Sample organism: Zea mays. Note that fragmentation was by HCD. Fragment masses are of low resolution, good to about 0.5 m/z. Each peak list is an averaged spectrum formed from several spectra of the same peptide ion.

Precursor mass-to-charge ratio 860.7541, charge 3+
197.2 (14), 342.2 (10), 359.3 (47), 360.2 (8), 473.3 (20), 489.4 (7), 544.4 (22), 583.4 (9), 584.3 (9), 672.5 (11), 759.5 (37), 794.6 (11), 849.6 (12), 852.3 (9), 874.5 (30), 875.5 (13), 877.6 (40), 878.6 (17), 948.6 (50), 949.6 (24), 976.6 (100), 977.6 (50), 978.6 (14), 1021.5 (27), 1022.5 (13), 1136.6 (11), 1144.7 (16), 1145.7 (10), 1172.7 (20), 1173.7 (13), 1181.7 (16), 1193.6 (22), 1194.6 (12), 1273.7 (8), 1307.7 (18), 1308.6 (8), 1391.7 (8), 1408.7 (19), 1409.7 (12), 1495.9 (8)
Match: VTERPFFVPVTNGDFDSQANPSR - near certain
Monoisotopic mass: 2579.2405 Da
Explained intensity: 87%
Order not shown by the fragments: V1-P5, P9-V10, P21-R23
Annotated peaks: y3-NH3 (342.2), y3 (359.3), y3 isotope (360.2), y4 (473.3), y5 (544.4), b5 (583.4), y6 (672.5), y7 (759.5), a7 (849.6), y16++ (852.3), y8 (874.5), y8 isotope (875.5), b7 (877.6), b7 isotope (878.6), a8 (948.6), b8 (976.6), b8 isotope (977.6), y9 (1021.5), y9 isotope (1022.5), y10 (1136.6), a10 (1144.7), b10 (1172.7), b10 isotope (1173.7), y21-H2O++ (1181.7), y11 (1193.6), y11 isotope (1194.6), b11 (1273.7), y12 (1307.7), y12 isotope (1308.6), y13 (1408.7), y13 isotope (1409.7)